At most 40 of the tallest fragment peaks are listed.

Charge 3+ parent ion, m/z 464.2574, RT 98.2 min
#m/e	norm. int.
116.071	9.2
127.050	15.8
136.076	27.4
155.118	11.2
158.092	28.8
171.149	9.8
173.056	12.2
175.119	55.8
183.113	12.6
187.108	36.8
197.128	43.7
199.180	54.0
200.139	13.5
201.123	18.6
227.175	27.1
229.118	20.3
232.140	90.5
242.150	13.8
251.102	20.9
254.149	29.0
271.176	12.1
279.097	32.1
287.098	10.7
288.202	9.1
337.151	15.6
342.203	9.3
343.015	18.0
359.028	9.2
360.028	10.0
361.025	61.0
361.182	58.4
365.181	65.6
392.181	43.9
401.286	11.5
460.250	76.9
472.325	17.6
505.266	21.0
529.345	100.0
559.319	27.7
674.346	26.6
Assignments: y1 at 175.119, y2 at 232.140, y3 at 361.182, y4 at 460.250, y5 at 559.319, y6 at 674.346, b2 at 227.175, b4 at 505.266, y1-NH3 at 158.092, a2 at 199.180, int. DL-CO at 201.123, int. DL at 229.118, int. YD-CO at 251.102, int. YD at 279.097, int. IYD at 392.181, Y immonium at 136.076
Matches:
- IIYDLVDVVEGR, confident
Modified residues: none | Precursor error: -0.0 ppm | Intensity explained: 53% | Neutral mass: 1389.750 Da

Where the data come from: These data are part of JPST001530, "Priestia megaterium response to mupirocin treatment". The sample analysed here came from Priestia megaterium NBRC 15308 = ATCC 14581. Recorded for this sample: strain: NBRC 15308 (ATCC 14581). The digest was prepared with trypsin. The peptides were measured on Q Exactive.